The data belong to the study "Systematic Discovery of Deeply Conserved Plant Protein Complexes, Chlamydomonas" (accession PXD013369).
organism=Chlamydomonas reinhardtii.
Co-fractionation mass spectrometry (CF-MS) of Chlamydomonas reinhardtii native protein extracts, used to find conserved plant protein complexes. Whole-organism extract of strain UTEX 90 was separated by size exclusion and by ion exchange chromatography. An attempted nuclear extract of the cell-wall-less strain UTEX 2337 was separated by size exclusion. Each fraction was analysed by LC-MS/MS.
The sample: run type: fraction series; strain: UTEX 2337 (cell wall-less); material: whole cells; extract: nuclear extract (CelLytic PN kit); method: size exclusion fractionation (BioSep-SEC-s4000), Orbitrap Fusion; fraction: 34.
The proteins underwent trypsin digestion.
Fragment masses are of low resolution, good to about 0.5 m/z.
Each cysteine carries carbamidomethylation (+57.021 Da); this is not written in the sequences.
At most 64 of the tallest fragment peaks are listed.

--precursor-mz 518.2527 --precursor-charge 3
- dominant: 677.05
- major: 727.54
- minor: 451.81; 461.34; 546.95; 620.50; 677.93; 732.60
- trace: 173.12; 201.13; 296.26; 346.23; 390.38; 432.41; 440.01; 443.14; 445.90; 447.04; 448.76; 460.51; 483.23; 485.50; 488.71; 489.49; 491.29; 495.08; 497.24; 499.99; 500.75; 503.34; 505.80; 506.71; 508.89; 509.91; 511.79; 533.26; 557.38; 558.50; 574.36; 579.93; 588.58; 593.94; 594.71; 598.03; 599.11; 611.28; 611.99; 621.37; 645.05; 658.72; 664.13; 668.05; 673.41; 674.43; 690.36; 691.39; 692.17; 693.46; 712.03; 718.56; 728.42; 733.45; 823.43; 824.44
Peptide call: VTIM[+15.9949]NDGDSDKLTK (99%)
PTMs: oxidation on M4
Formula: C63H109N17O26S
Monoisotopic mass: 1551.7450 Da
Precursor error: -5.6 ppm
Share of listed intensity explained: 52%
Bond coverage: 6 of 13
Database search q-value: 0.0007
Measured neutral mass: 1551.736 Da
Explained peaks:
- y12++, 677.05
- y13++, 727.54
- y12+++, 451.81
- y11++, 620.50
- b4, 461.34
- y10++, 546.95
- y13+++, 485.50
- y8++, 432.41
- b2, 201.13
- y6, 691.39
- b6, 690.36
- a2, 173.12